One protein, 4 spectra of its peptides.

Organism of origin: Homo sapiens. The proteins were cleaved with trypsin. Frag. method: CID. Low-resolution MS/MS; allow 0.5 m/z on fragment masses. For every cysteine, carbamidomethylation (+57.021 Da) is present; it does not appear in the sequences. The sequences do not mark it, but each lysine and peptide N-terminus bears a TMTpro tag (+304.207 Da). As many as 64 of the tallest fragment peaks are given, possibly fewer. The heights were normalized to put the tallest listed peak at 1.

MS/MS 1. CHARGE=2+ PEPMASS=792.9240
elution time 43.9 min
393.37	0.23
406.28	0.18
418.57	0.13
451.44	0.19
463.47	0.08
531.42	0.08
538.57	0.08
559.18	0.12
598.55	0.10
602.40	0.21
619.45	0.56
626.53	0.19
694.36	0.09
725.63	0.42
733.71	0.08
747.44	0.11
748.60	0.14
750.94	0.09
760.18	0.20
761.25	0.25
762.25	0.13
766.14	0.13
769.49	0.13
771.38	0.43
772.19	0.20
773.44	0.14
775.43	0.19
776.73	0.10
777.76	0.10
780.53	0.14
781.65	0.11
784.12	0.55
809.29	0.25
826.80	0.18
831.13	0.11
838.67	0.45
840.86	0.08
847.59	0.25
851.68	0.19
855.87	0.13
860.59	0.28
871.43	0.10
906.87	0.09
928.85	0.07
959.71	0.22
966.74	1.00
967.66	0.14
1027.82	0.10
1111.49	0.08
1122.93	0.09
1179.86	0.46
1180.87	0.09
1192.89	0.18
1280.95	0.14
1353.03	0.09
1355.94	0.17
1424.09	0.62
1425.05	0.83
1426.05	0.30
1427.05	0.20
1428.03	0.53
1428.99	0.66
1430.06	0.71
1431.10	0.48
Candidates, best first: {"TGYVLQPESMR": 0.99}
Explained peaks: [(393.37, "y3"), (406.28, "b1"), (463.47, "b2"), (598.55, "a3"), (602.40, "y5-NH3"), (619.45, "y5"), (626.53, "b3"), (725.63, "b4"), (747.44, "y6"), (784.12, "prec-H2O++"), (838.67, "b5"), (860.59, "y7"), (959.71, "y8"), (966.74, "b6"), (967.66, "b6 13C"), (1179.86, "y10"), (1180.87, "y10 13C"), (1192.89, "b8")]

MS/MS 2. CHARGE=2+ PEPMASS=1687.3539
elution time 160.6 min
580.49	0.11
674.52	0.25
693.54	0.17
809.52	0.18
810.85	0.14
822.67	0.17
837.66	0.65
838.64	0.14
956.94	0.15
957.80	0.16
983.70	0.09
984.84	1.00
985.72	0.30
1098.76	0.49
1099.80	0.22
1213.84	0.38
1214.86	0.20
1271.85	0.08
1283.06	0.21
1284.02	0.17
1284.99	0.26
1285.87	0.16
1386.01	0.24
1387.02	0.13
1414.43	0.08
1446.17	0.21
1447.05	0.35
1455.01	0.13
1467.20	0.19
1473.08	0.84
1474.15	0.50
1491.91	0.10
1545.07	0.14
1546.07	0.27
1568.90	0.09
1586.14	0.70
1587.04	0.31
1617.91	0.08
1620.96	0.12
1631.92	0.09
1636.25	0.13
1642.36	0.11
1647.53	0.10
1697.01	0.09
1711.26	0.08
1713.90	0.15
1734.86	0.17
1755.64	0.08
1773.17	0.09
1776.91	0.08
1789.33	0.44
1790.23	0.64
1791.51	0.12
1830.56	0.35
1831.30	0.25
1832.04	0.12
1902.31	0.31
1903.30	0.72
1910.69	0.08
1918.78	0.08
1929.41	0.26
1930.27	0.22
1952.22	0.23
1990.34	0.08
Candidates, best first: {"IQQYFPSNYVEDISTADFEELEK": 0.99}
Explained peaks: [(580.49, "y2"), (674.52, "b3"), (693.54, "y3"), (822.67, "y4"), (837.66, "b4"), (838.64, "b4 13C"), (956.94, "a5"), (984.84, "b5"), (985.72, "b5 13C"), (1098.76, "y6"), (1099.80, "y6 13C"), (1213.84, "y7"), (1214.86, "y7 13C"), (1283.06, "b8"), (1284.02, "b8 13C"), (1284.99, "y8"), (1285.87, "y8 13C"), (1386.01, "y9"), (1387.02, "y9 13C"), (1446.17, "b9"), (1455.01, "y10-H2O"), (1473.08, "y10"), (1474.15, "y10 13C"), (1545.07, "b10"), (1586.14, "y11"), (1587.04, "y11 13C"), (1789.33, "b12"), (1902.31, "b13"), (1929.41, "y14"), (1930.27, "y14 13C")]

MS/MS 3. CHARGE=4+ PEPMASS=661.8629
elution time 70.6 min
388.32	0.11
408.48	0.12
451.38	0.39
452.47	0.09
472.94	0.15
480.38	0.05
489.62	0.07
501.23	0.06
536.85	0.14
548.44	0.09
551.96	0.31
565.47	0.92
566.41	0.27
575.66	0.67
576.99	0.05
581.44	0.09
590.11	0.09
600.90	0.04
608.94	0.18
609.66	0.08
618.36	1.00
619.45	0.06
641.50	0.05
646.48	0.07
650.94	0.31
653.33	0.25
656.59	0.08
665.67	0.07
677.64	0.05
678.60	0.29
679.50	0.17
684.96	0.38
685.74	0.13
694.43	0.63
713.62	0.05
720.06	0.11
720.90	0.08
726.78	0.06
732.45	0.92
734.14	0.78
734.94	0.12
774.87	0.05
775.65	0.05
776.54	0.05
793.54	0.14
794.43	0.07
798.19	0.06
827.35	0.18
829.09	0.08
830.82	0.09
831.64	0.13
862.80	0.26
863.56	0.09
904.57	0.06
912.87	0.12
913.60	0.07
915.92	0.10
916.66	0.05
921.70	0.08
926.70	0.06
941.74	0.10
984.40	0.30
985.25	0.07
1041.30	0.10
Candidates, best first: {"FLIHEQQEHWAQDLNK": 0.99}
Explained peaks: [(408.48, "b4++"), (451.38, "y1"), (452.47, "y1 13C"), (472.94, "b5++"), (536.85, "b6++"), (548.44, "y2-NH3 or b2-NH3"), (551.96, "b10+++"), (565.47, "y2 or b2"), (575.66, "b11+++"), (590.11, "y7++"), (600.90, "b7++"), (618.36, "b12+++"), (665.67, "b8++"), (678.60, "y3 or b3"), (694.43, "y14+++ or b14+++"), (734.14, "b9++"), (776.54, "y4-NH3"), (793.54, "y4"), (794.43, "y4 13C"), (827.35, "b10++"), (862.80, "b11++"), (904.57, "y5-NH3"), (916.66, "a5"), (921.70, "y5"), (984.40, "y13++ or b13++")]

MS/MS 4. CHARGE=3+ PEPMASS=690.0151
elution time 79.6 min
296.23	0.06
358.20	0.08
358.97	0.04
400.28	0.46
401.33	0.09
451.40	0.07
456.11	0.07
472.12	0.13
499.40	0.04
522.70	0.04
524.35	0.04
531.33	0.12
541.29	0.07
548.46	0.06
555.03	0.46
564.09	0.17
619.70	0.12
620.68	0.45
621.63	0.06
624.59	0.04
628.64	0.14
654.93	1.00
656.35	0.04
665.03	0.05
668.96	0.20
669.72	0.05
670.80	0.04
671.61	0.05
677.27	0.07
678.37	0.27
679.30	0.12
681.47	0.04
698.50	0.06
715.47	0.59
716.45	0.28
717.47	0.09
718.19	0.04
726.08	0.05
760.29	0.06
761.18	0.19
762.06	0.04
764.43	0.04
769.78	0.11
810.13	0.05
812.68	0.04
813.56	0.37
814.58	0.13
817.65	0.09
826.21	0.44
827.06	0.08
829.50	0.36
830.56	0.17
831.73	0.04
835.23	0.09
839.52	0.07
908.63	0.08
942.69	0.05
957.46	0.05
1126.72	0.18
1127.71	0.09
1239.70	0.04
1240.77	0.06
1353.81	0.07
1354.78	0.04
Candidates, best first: {"MYVDPSEINPSMPQR": 0.99}
Explained peaks: [(358.20, "y6++"), (400.28, "y3"), (401.33, "y3 13C"), (472.12, "y8++"), (531.33, "y4"), (555.03, "b7-H2O++"), (564.09, "b7++"), (620.68, "b8++"), (628.64, "y11++"), (698.50, "b3"), (715.47, "y6"), (716.45, "y6 13C"), (726.08, "b10++"), (769.78, "b11++"), (813.56, "b4"), (814.58, "b4 13C"), (826.21, "b12-H2O++"), (829.50, "y7"), (830.56, "y7 13C"), (835.23, "b12++"), (942.69, "y8"), (1126.72, "b7"), (1127.71, "b7 13C"), (1239.70, "b8"), (1353.81, "b9"), (1354.78, "b9 13C")]

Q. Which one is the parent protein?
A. 1-phosphatidylinositol 4,5-bisphosphate phosphodiesterase gamma-2 (PLCG2, P16885).

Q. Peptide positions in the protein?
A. FLIHEQQEHWAQDLNK (249-264), MYVDPSEINPSMPQR (758-772), IQQYFPSNYVEDISTADFEELEK (815-837), TGYVLQPESMR (1034-1044).

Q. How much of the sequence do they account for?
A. The peptides cover 65 of the 1265 residues, i.e. 5%.